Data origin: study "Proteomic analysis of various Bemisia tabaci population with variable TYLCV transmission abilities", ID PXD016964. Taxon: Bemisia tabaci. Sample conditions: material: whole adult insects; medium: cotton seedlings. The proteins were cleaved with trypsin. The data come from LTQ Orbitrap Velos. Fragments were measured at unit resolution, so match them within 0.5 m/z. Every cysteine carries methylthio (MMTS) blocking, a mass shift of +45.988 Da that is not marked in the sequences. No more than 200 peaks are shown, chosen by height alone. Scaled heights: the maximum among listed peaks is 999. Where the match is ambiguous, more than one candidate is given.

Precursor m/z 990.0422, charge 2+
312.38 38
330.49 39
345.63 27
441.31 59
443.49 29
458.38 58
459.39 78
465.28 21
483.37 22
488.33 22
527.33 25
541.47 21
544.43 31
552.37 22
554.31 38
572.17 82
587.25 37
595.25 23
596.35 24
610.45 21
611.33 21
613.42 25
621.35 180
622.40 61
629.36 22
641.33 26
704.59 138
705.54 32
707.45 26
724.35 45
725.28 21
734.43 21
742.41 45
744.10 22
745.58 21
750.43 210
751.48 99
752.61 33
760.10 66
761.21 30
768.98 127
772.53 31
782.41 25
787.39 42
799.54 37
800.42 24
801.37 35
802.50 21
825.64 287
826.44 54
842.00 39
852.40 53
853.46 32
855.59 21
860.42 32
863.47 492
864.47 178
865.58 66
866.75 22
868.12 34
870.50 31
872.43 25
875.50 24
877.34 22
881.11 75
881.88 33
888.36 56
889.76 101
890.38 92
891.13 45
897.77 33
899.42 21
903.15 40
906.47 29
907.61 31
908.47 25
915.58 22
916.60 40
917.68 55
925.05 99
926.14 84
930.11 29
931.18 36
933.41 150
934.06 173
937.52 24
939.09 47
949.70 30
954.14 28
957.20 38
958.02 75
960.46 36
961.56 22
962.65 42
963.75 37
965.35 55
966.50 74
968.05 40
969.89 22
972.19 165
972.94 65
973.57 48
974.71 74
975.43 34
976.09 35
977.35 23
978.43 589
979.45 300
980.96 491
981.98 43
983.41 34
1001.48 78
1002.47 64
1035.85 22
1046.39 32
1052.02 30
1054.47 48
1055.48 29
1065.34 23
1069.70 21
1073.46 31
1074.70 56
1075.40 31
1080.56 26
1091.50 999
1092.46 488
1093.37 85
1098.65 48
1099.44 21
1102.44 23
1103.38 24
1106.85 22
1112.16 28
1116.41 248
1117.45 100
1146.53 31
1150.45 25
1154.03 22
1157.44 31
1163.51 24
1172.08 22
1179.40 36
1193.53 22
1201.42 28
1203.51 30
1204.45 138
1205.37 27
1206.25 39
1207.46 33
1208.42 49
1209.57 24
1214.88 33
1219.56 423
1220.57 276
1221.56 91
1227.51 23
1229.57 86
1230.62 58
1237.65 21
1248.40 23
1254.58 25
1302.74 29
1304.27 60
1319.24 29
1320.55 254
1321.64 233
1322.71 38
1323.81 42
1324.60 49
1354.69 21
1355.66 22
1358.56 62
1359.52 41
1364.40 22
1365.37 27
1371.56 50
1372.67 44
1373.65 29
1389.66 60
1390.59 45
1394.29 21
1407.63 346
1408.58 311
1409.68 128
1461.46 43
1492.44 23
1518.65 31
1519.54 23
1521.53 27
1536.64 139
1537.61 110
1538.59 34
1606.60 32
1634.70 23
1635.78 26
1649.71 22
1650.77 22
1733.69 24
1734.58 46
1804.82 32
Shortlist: {"ISELESTKLDIEYLVAR": "99%"}
Intensity explained: 57%
Bonds covered: 14 of 16
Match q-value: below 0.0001
Protein match: Troponin I (BEMITA_LOCUS4324, A0A9P0CC62)
Measured neutral mass: 1978.070 Da
Explained peaks:
y5	621.35
y6	750.43
y7	863.47
y8	978.43
y9	1091.50
y10	1219.56
y11	1320.55
y12	1407.63
y12²⁺	704.59
y13	1536.64
y13²⁺	768.98
y14	1649.71
y14²⁺	825.64
y15²⁺	889.76
y16²⁺	933.41
b5	572.17
b8	888.36
b9	1001.48
b10	1116.41
b11	1229.57
b12	1358.56
b14	1634.70
b16	1804.82
y9-H2O	1073.46
y12-H2O	1389.66
b9-H2O	983.41
prec-H2O²⁺	980.96
y5 M+1	622.40
y6 M+1	751.48
y7 M+1	864.47
y8 M+1	979.45
b9 M+1	1002.47
y9 M+1	1092.46
b10 M+1	1117.45
y10 M+1	1220.57
b11 M+1	1230.62
y11 M+1	1321.64
b12 M+1	1359.52
y12 M+1	1408.58
y13 M+1	1537.61
b14 M+1	1635.78
y14 M+1	1650.77